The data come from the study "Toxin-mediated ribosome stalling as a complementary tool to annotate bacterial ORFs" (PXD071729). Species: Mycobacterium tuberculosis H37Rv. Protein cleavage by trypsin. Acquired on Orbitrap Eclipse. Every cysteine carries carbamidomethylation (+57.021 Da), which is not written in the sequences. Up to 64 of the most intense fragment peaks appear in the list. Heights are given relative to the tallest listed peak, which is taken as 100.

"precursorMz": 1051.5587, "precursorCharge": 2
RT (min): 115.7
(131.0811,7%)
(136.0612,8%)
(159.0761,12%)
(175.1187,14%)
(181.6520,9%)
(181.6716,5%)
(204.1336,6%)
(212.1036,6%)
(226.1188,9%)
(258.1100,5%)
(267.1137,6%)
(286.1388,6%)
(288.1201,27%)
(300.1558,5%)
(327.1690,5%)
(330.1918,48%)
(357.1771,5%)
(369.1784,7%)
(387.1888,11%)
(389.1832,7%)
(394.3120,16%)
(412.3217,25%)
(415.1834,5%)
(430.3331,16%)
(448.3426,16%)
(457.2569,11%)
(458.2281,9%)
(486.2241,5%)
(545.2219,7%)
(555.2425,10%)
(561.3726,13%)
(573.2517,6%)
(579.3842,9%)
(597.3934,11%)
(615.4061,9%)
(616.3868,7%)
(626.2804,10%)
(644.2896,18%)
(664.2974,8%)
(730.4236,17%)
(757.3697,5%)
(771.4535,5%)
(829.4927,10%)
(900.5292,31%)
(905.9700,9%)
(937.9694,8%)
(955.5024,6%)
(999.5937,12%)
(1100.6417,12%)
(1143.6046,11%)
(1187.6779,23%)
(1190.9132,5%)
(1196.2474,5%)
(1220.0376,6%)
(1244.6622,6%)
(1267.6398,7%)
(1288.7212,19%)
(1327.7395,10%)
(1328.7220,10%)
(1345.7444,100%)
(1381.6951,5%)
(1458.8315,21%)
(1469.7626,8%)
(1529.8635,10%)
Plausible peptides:
1. SAEVADAIGTSTVAVNSLLQR, 0.99
Chemical formula: C88H152N26O33; Error: +0.6 ppm; Bond coverage: 16 of 20; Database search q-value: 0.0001; Species: Mycobacterium tuberculosis; Order not fixed by the main ion series: S1-A2, S17-Q20
Fragment ions:
(131.0811,7%) "a(2)"
(136.0612,8%) "unassigned"
(159.0761,12%) "b(2)"
(175.1187,14%) "y(1)"
(181.6520,9%) "unassigned"
(181.6716,5%) "unassigned"
(204.1336,6%) "unassigned"
(212.1036,6%) "unassigned"
(226.1188,9%) "unassigned"
(258.1100,5%) "internal-ADA"
(267.1137,6%) "unassigned"
(286.1388,6%) "internal-VAD"
(288.1201,27%) "b(3)"
(300.1558,5%) "internal-AEV"
(327.1690,5%) "unassigned"
(330.1918,48%) "unassigned"
(357.1771,5%) "internal-VADA"
(369.1784,7%) "b(4)-H2O"
(387.1888,11%) "b(4)"
(389.1832,7%) "unassigned"
(394.3120,16%) "unassigned"
(412.3217,25%) "unassigned"
(415.1834,5%) "internal-EVAD"
(430.3331,16%) "unassigned"
(448.3426,16%) "unassigned"
(457.2569,11%) "unassigned"
(458.2281,9%) "b(5)"
(486.2241,5%) "unassigned"
(545.2219,7%) "unassigned"
(555.2425,10%) "b(6)-H2O"
(561.3726,13%) "unassigned"
(573.2517,6%) "b(6)"
(579.3842,9%) "unassigned"
(597.3934,11%) "unassigned"
(615.4061,9%) "unassigned"
(616.3868,7%) "y(5)"
(626.2804,10%) "b(7)-H2O"
(644.2896,18%) "b(7)"
(664.2974,8%) "unassigned"
(730.4236,17%) "y(6)"
(757.3697,5%) "b(8)"
(771.4535,5%) "unassigned"
(829.4927,10%) "y(7)"
(900.5292,31%) "y(8)"
(905.9700,9%) "unassigned"
(937.9694,8%) "unassigned"
(955.5024,6%) "unassigned"
(999.5937,12%) "y(9)"
(1100.6417,12%) "y(10)"
(1143.6046,11%) "unassigned"
(1187.6779,23%) "y(11)"
(1190.9132,5%) "unassigned"
(1196.2474,5%) "unassigned"
(1220.0376,6%) "unassigned"
(1244.6622,6%) "unassigned"
(1267.6398,7%) "unassigned"
(1288.7212,19%) "y(12)"
(1327.7395,10%) "y(13)-H2O"
(1328.7220,10%) "y(13)-NH3"
(1345.7444,100%) "y(13)"
(1381.6951,5%) "unassigned"
(1458.8315,21%) "y(14)"
(1469.7626,8%) "unassigned"
(1529.8635,10%) "y(15)"